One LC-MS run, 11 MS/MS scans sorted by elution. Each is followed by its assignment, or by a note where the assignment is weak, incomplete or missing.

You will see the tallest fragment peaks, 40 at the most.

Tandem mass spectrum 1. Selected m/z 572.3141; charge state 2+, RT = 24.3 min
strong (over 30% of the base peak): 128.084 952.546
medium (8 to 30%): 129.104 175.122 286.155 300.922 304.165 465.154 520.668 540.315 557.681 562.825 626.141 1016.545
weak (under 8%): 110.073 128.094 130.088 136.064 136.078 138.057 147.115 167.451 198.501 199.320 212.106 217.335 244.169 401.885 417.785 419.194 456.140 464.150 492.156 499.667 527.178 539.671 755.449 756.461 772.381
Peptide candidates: not identified
Precursor neutral mass: 1142.614 Da

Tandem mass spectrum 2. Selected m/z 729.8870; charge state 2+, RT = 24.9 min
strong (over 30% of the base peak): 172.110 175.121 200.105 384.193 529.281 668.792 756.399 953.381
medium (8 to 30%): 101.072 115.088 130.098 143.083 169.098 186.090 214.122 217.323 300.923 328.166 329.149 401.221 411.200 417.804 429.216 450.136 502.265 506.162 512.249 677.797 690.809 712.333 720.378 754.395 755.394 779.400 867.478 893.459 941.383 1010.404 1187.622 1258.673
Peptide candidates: no confident match
Precursor neutral mass: 1457.759 Da

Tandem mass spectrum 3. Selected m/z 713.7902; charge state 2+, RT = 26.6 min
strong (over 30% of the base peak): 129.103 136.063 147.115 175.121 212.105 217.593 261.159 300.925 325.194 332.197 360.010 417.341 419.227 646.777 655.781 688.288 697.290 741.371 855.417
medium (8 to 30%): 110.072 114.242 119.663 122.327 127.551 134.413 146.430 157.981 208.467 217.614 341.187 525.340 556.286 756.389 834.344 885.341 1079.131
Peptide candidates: unassigned
Precursor neutral mass: 1425.566 Da

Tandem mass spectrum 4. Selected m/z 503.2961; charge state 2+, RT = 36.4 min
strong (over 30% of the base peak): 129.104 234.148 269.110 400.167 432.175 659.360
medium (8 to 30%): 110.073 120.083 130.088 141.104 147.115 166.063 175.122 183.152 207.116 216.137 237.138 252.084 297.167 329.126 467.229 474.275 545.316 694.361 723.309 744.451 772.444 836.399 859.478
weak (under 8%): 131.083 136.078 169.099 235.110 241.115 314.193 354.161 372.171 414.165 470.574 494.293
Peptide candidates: none found
Precursor neutral mass: 1004.578 Da

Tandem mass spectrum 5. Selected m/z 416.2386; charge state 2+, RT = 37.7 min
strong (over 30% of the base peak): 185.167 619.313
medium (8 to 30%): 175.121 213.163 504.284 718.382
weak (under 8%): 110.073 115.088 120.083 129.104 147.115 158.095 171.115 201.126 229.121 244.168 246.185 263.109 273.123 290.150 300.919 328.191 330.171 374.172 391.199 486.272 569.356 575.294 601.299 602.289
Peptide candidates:
  LVDLTDR - 98%
Modified residues: none | Monoisotopic mass: 830.4498 Da | Mass error: +15.5 ppm | Share of listed intensity explained: 94% | Precursor neutral mass: 830.463 Da
Peak assignments:
y(1)-NH3 158.095
y(1) 175.121
a(2) 185.167
DL-CO internal 201.126
b(2) 213.163
DL internal 229.121
y(2)-NH3 273.123
y(2) 290.150
b(3) 328.191
DLT internal 330.171
y(3)-NH3 374.172
y(3) 391.199
y(4)-H2O 486.272
y(4) 504.284
y(5)-H2O 601.299
y(5)-NH3 602.289
y(5) 619.313
y(6) 718.382

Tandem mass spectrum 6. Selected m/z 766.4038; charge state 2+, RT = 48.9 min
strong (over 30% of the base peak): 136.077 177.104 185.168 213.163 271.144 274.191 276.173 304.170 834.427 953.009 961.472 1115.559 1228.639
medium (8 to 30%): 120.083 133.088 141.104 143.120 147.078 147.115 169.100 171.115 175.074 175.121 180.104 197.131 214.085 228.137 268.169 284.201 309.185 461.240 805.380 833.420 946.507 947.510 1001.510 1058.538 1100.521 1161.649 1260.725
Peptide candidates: none found
Precursor neutral mass: 1530.793 Da

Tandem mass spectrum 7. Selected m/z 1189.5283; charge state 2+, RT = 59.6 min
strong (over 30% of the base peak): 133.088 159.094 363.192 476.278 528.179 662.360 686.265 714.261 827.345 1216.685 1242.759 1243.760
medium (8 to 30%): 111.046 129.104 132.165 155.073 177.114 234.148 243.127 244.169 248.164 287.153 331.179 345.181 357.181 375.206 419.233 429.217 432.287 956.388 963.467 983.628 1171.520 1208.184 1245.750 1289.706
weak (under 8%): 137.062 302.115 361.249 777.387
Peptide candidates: no peptide assigned
Precursor neutral mass: 2377.042 Da

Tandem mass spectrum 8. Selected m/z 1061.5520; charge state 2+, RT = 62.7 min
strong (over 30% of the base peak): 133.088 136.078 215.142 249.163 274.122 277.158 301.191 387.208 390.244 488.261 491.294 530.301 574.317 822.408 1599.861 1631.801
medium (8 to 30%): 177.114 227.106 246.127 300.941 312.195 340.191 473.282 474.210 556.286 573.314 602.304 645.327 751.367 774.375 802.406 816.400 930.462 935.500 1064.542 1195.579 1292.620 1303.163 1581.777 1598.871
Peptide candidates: unknown
Precursor neutral mass: 2121.089 Da

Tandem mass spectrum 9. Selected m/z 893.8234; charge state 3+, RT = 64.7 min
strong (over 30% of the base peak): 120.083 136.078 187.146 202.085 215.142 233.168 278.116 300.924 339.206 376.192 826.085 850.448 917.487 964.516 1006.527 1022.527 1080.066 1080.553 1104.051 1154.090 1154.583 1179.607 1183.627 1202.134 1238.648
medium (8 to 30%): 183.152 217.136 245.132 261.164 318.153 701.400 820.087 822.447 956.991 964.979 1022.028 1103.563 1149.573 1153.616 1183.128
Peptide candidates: none found
Precursor neutral mass: 2678.448 Da

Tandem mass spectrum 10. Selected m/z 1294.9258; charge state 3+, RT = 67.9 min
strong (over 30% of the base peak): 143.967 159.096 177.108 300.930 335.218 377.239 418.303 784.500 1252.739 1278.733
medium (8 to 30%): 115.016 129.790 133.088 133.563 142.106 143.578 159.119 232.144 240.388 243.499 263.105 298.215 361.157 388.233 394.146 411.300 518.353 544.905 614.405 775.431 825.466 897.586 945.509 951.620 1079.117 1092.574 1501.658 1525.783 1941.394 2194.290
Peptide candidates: none found
Precursor neutral mass: 3881.756 Da

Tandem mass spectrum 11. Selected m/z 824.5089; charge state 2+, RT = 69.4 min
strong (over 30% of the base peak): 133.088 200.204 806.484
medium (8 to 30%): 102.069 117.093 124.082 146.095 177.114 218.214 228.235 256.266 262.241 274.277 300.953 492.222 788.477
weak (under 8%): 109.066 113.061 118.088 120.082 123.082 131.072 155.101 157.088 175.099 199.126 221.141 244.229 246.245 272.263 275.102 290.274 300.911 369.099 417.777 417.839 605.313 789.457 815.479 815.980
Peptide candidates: no peptide assigned
Precursor neutral mass: 1647.003 Da

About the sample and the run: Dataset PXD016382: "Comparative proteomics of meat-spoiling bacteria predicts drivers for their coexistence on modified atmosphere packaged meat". Recorded for this sample: material: bacterial cells; medium: meat simulation medium; time: exponential growth phase. The peptides result from digestion with trypsin. Mass spectrometer Q Exactive HF-X, fragmentation HCD.